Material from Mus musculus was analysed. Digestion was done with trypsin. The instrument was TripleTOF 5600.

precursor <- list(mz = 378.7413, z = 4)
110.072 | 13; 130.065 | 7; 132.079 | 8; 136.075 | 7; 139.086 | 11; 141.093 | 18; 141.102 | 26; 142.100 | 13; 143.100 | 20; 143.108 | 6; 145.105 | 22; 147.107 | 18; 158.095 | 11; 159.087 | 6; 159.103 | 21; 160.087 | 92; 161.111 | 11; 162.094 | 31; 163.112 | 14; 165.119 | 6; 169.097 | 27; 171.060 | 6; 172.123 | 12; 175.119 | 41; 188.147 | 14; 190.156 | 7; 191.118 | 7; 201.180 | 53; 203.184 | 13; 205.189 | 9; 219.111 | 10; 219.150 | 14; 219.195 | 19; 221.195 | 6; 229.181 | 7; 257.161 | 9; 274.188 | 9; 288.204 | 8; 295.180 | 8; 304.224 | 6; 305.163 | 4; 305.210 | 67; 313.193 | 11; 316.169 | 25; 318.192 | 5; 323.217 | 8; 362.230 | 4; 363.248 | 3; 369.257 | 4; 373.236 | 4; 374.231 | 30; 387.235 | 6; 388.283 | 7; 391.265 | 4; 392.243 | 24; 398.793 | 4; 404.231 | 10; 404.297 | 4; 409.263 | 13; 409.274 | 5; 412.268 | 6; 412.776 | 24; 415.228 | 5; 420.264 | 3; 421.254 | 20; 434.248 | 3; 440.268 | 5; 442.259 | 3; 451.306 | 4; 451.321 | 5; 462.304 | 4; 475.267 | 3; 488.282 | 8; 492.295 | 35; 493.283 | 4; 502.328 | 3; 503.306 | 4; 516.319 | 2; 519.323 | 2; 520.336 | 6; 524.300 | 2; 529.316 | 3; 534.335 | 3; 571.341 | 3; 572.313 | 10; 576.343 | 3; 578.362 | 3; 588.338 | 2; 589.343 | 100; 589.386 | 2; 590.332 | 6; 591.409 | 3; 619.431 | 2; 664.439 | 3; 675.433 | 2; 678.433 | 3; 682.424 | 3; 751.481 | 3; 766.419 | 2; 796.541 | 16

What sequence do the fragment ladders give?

Given a precursor m/z of 378.7413 and a charge of 4+, the neutral mass equals 1510.936 Da.

Take water plus a proton (19.018) as the start and read the y series from the C-terminus:
y1 175.119: +156.101 = R
y2 274.188: +99.069 = V
y3 421.254: +147.066 = F
y4 492.295: +71.041 = A
y5 589.343: +97.048 = P
Mass difference, last y ion to MH+: 922.60 = a mass that would fit K(+304.21) + W, after taking off the terminal +304.21

So far the sequence reads [922.60]PAFVR, with masses in place of the unread parts.

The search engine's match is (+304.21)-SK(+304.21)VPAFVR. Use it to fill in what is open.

The gap of 922.60 is (+304.21)-SK(+304.21)V, calculated 922.606.
Peptide mass: 1510.945 Da (calculated).

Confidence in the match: 0.99
Assignments: y1 at 175.119, y2 at 274.188, y3 at 421.254, y4 at 492.295, y5 at 589.343, y5^2 at 295.180, b1 at 392.243, b2^2 at 412.776, b3^2 at 462.304, y1-17 at 158.095, y2-17 at 257.161, y3-17 at 404.231, y4-17 at 475.267, y5-17 at 572.313, b4-17^2 at 502.328, a2 at 796.541, whole tag at 305.210